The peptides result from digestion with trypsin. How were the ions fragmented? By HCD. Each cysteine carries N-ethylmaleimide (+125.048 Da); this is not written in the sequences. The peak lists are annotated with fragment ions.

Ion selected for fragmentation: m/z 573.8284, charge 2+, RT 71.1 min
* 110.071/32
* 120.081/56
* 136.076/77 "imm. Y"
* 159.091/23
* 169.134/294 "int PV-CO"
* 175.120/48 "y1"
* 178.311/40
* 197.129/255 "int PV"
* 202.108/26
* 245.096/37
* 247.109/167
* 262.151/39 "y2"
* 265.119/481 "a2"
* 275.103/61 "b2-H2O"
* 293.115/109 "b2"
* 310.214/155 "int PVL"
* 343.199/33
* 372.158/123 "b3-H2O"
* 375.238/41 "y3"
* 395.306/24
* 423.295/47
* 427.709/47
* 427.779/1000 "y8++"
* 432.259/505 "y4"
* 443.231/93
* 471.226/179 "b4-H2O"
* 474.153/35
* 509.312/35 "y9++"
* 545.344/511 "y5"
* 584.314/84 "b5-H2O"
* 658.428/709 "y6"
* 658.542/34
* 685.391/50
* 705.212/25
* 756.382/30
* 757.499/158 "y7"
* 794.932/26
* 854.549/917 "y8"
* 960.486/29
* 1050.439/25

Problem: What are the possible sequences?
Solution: EYPVLLGLSR
Probability: 99%
Alternative assignments: none in contention